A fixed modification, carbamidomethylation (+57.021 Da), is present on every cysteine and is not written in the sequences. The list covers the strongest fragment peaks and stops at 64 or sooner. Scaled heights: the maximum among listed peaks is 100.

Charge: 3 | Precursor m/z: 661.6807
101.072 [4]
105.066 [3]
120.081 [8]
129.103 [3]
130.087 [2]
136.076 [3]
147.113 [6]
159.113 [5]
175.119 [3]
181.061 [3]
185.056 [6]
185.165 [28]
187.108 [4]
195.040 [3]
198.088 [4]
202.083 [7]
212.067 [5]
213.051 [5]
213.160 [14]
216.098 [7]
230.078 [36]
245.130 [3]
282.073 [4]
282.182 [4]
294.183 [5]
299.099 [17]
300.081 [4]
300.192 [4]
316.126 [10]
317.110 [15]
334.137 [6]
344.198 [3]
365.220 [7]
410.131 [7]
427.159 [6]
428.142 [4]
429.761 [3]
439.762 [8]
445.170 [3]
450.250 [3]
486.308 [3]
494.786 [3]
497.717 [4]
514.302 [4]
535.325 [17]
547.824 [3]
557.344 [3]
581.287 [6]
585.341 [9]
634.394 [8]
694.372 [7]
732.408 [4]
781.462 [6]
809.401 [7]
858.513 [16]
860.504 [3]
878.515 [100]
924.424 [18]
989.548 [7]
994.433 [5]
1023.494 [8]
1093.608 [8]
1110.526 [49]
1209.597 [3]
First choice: LGHGSSEDQTIPMLVTGLK - tentative
Observed mass: 1982.020 Da
Matched peaks: 858.513: y8+; 147.113: y1+; 159.113: y3++; 994.433: b10-H2O+; 300.192: y3-NH3+; 101.072: Imm-Q; 497.717: b10-H2O++; 129.103: y1-H2O+; 486.308: y9++; 429.761: y8++; 130.087: y1-NH3+
Another precursor seems to contribute: DNSQPFVGLAFK/2 at m/z 661.84, with 230.078: b2+; 294.183: y2+; 317.110: b3+; 365.220: y3+; 445.170: b4+; 535.325: y5+; 634.394: y6+; 781.462: y7+; 878.515: y8+; 1093.608: y10+

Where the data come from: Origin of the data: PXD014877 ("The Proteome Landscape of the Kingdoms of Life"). Conditions of this sample: organism: Gallus gallus; fraction: high-pH fraction 7. Digestion of the proteins employed trypsin. Mass spectrometer: Q Exactive. Fragmentation method: HCD.